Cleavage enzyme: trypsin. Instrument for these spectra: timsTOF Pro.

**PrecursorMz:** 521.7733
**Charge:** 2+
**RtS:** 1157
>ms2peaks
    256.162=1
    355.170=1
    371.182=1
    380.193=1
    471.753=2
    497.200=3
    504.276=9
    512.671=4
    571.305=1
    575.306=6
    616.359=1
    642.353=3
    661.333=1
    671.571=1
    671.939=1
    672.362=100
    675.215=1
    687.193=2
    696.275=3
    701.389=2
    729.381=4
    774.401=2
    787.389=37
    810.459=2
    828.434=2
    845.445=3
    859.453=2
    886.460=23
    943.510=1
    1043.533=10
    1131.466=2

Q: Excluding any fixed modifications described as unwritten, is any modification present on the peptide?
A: No, nothing to report.

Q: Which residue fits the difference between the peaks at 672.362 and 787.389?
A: Here the gap is 115.027, a match for aspartate (D) with its residue mass of 115.027.

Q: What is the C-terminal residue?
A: Arginine (R).

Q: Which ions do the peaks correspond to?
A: 672.362 (y6) | 787.389 (y7) | 886.460 (y8) | 504.276 (y4) | 575.306 (y5) | 256.162 (b3)

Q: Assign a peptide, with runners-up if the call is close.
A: {"GVVDPASIER": "99%"}

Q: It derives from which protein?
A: NAD-dependent epimerase/dehydratase domain-containing protein (PDIGIT_LOCUS3236, A0A9W4XFV8), residues 277 to 286.

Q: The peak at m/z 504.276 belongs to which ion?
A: Ion y4 is the peak at m/z 504.276: the last 4 residues (SIER), charge 1+.

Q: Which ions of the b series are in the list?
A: b3.

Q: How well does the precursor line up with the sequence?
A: The computed m/z is 521.7800; the error is therefore -12.9 ppm.